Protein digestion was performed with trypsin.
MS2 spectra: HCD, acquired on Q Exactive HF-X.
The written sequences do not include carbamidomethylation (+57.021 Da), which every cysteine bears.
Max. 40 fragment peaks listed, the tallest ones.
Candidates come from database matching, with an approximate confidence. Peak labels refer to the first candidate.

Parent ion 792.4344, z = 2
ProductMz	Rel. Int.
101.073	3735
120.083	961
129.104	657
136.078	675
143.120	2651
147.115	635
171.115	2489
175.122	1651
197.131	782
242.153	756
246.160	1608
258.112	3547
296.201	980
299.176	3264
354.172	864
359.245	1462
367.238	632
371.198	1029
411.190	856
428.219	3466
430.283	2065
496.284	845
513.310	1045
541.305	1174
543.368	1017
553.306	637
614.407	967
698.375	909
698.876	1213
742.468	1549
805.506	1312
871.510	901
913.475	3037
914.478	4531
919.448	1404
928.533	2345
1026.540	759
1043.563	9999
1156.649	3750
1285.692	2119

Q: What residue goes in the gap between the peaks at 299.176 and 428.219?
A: With a residue mass of 129.043, glutamate (E) matches the gap of 129.043.

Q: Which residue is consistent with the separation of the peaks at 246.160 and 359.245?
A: Delta = 113.085; match: leucine or isoleucine (L/I) (residue mass 113.084).

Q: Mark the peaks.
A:
101.073 immonium Q
143.120 a2
171.115 b2
175.122 y1
242.153 int(LQ)
246.160 y2
258.112 int(QE)
299.176 b3
359.245 y3
371.198 int(LQE)
411.190 b4-NH3
428.219 b4
430.283 y4
513.310 a5
541.305 b5
543.368 y5
614.407 y6
698.375 y13-H2O 2+
698.876 y13-H2O 2+ iso1
742.468 y7
871.510 y8
928.533 y9
1026.540 y10-NH3
1043.563 y10
1156.649 y11
1285.692 y12

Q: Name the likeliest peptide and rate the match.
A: GLQELN[+0.9840]GEQALALAR
Chance of being right: 0.99

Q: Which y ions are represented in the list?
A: y1, y2, y3, y4, y5, y6, y7, y8, y9, y10, y11 and y12.

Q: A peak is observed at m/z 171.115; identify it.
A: The signal at m/z 171.115 corresponds to b2, namely the first 2 residues (GL), charge 1+.

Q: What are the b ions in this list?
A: b2, b3, b4 and b5.